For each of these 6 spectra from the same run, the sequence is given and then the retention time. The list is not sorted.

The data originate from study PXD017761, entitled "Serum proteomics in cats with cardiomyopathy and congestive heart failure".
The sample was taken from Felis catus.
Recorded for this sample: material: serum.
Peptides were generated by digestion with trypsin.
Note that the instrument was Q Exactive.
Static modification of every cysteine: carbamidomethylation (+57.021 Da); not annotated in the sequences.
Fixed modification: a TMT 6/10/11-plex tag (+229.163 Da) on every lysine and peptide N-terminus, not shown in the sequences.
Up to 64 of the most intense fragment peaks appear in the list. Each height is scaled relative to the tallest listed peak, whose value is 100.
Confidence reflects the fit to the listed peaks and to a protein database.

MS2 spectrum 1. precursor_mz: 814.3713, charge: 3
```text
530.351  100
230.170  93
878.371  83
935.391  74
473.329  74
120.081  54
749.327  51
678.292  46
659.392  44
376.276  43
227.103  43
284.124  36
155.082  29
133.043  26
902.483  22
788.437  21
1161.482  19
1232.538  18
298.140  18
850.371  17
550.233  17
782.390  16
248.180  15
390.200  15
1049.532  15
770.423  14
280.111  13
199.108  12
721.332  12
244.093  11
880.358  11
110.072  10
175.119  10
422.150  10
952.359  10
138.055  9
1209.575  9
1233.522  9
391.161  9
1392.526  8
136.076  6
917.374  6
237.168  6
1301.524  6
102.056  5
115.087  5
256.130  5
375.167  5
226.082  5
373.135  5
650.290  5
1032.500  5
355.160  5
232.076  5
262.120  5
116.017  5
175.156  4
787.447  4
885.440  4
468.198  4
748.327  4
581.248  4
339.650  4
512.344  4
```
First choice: CCQAEGPEACFNEEGPK, probability 0.99
Assigned peaks:
102.056,imm(E)
120.081,imm(F)
133.043,imm(C(cam))
155.082,internal GP
199.108,internal PE-CO
226.082,internal NE-H2O
227.103,internal PE
230.170,intact tag
232.076,internal AC
237.168,y2^2+
244.093,internal NE
262.120,internal FN
284.124,internal EGP
298.140,internal PEA
355.160,internal AEGP
373.135,internal NEE
376.276,y1
390.200,b1
391.161,internal FNE
422.150,internal CFN
473.329,y2
512.344,y3-H2O
530.351,y3
550.233,b2
650.290,a3
659.392,y4
678.292,b3
721.332,a4
749.327,b4
770.423,y5-H2O
788.437,y5
850.371,a5
878.371,b5
902.483,y6
917.374,b6-H2O
935.391,b6
1161.482,b8
1209.575,y8
1232.538,b9
Eluted at 62.8 min

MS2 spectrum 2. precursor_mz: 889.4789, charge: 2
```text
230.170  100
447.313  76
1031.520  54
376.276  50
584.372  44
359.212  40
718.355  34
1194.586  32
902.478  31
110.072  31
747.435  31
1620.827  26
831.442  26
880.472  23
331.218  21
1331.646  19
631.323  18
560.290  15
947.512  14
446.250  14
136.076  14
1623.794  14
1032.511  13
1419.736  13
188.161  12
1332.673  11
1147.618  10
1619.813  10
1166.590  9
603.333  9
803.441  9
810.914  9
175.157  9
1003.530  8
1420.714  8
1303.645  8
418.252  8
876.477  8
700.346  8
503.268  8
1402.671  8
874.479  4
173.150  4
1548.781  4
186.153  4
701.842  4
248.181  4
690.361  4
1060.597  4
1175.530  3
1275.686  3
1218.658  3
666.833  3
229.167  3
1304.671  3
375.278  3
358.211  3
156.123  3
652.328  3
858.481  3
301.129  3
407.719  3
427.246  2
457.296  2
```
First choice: ESGGASLAEYHAK, probability 0.99
Assigned peaks:
110.072,imm(H)
136.076,imm(Y)
230.170,intact tag
301.129,internal YH
331.218,a1
359.212,b1
376.276,y1
418.252,a2
446.250,b2
447.313,y2
503.268,b3
560.290,b4
584.372,y3
603.333,a5
631.323,b5
690.361,a6
700.346,b6-H2O
701.842,b12^2+
718.355,b6
747.435,y4
803.441,a7
831.442,b7
874.479,a8
876.477,y5
880.472,parent-H2O^2+
902.478,b8
947.512,y6
1003.530,a9
1031.520,b9
1060.597,y7
1147.618,y8
1166.590,a10
1194.586,b10
1218.658,y9
1275.686,y10
1303.645,a11
1331.646,b11
1402.671,b12
1419.736,y12
Eluted at 53.3 min

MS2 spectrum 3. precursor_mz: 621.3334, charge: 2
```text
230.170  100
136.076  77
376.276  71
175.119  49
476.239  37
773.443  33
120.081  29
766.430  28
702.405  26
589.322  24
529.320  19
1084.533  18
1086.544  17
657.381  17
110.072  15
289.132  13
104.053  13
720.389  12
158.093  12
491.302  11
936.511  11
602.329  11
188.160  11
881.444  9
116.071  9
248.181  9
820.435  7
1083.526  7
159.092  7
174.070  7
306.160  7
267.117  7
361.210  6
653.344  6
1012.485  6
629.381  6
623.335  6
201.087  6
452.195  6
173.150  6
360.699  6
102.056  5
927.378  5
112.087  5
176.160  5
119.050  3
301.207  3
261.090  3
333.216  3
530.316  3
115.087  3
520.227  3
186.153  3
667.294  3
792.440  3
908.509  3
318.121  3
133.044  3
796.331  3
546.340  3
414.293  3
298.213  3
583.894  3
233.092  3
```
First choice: MDILAYMR, probability 0.99
Assigned peaks:
104.053,imm(M)
112.087,imm(R-NH3)
136.076,imm(Y)
158.093,y1-NH3
175.119,y1
230.170,intact tag
289.132,y2-NH3
298.213,internal ILA
306.160,y2
333.216,a1
361.210,b1
452.195,y3-NH3
476.239,b2
589.322,b3
653.344,y5
702.405,b4
766.430,y6
773.443,b5
908.509,a6
936.511,b6
Eluted at 91.6 min

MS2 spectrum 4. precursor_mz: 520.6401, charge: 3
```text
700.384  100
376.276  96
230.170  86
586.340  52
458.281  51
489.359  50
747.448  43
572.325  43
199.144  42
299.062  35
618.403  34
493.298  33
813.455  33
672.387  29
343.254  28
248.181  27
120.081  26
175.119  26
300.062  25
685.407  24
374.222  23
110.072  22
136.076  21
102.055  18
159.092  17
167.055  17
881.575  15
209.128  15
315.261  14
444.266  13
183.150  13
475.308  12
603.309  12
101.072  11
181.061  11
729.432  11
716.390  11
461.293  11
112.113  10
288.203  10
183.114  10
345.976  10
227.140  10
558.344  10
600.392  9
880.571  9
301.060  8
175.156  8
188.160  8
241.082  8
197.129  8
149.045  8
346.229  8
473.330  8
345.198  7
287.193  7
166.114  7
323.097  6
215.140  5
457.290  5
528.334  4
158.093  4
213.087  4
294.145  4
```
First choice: IDQNIEELK, probability 0.99
Assigned peaks:
101.072,imm(Q)
102.055,imm(E)
230.170,intact tag
315.261,a1
343.254,b1
374.222,y4^2+
376.276,y1
458.281,b2
489.359,y2
558.344,a3
586.340,b3
600.392,y3-H2O
618.403,y3
672.387,a4
700.384,b4
729.432,y4-H2O
747.448,y4
Eluted at 74.5 min

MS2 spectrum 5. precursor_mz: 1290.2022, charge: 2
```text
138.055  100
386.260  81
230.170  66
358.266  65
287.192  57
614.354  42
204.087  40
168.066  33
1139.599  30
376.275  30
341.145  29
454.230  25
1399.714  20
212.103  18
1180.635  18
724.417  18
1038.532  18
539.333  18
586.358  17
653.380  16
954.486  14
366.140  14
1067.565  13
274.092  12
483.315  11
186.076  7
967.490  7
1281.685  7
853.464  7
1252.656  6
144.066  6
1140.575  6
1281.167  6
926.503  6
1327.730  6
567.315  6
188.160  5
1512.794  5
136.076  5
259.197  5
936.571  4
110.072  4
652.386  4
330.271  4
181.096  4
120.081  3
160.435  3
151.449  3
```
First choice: GVPMPNELIFITANEANYK, probability 0.99
Assigned peaks:
120.081,imm(F)
136.076,imm(Y)
212.103,internal PN
230.170,intact tag
259.197,a1
287.192,b1
341.145,internal PNE
358.266,a2
376.275,y1
386.260,b2
454.230,internal PNEL
483.315,b3
539.333,y2
567.315,internal PNELI
586.358,a4
614.354,b4
653.380,y3
724.417,y4
853.464,y5
926.503,y14-NH3^2+
954.486,b7
967.490,y6
1038.532,y7
1067.565,b8
1139.599,y8
1252.656,y9
1281.685,parent-NH3^2+
1327.730,b10
1399.714,y10
Eluted at 99.9 min

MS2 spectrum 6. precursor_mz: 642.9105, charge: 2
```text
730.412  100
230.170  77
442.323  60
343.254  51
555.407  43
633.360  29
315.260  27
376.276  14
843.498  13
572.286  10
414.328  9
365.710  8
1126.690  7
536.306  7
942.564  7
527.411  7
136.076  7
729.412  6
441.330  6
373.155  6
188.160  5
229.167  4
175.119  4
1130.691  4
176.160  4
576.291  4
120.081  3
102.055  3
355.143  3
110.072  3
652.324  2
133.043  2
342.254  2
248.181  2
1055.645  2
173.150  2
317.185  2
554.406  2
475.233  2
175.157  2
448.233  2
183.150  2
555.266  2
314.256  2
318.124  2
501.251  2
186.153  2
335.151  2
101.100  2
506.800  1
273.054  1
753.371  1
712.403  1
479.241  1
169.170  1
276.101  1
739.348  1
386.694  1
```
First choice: IVLPPCK, probability 0.99
Assigned peaks:
133.043,imm(C(cam))
230.170,intact tag
315.260,a1
343.254,b1
355.143,internal PPC
365.710,y4^2+
376.276,y1
414.328,a2
442.323,b2
527.411,a3
536.306,y2
555.407,b3
633.360,y3
712.403,y4-H2O
730.412,y4
843.498,y5
942.564,y6
Eluted at 73.2 min